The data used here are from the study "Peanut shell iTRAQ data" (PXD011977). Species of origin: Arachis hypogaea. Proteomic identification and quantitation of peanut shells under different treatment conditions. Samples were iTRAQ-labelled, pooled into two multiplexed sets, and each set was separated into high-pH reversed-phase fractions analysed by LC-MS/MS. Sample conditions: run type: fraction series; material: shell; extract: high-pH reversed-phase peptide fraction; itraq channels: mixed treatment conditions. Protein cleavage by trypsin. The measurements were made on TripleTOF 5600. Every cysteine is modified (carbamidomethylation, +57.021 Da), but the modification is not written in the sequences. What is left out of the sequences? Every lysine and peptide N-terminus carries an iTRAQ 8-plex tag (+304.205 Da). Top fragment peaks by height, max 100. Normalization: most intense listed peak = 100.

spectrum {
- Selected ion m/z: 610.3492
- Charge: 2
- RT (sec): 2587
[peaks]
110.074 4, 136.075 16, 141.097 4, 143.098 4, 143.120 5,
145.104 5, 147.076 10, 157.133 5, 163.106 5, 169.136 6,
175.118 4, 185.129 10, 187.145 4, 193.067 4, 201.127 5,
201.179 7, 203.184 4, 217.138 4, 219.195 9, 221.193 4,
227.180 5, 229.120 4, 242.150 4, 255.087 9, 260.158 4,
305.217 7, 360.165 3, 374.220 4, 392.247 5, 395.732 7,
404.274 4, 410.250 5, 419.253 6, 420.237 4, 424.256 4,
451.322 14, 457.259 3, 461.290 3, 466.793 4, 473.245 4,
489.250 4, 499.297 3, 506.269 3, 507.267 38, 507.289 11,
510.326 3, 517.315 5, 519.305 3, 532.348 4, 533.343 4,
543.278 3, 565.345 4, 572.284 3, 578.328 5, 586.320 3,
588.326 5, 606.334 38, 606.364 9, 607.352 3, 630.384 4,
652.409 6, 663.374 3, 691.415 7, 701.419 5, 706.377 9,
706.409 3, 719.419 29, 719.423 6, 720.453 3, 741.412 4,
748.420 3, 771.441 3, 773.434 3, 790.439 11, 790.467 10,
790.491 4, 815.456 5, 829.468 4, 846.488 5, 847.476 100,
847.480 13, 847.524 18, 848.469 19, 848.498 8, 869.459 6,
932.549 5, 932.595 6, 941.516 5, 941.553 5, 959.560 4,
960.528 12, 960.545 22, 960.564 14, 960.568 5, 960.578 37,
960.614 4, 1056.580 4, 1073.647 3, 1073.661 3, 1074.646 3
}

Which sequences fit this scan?
1) SDVLAGIIAG [99%]

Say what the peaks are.
y2	147.08
y3	260.16
b1	392.25
b2	507.27
b3	606.33
b4	719.42
b5	790.47
b6	847.48
b7	960.57
b8	1073.65
y3-H2O	242.15
b3-H2O	588.33
b4-H2O	701.42
b6-H2O	829.47
b8 iso1	1074.65

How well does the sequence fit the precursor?
Taking 610.3636 as the calculated m/z, the error equals -23.6 ppm.